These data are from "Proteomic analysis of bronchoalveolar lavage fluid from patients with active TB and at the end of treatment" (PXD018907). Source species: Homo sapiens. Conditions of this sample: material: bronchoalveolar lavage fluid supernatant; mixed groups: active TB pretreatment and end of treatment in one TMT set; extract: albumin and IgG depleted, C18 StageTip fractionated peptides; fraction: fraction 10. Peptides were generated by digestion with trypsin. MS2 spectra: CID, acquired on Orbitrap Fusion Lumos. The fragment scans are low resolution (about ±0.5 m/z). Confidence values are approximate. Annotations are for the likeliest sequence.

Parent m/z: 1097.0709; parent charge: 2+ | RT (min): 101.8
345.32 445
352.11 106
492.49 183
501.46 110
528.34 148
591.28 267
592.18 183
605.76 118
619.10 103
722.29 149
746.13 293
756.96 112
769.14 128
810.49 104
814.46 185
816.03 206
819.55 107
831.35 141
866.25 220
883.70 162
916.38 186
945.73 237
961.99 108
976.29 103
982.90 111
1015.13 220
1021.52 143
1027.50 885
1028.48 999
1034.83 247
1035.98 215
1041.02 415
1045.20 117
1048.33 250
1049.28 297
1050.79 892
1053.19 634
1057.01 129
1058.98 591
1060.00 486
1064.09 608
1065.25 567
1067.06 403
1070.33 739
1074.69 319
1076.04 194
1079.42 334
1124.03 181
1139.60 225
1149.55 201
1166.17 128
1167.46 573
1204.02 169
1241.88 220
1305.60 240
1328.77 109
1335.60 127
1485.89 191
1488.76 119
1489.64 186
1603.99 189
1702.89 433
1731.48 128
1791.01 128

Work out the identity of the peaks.
y6 746.13
y9 1027.50
y11 1241.88
y12 1328.77
y13 1488.76
b1 345.32
b3 591.28
b7 1053.19
b8-NH3 1149.55

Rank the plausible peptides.
[+229.1629]-DFVNC[+57.0215]STLPALNLASWR (very strong)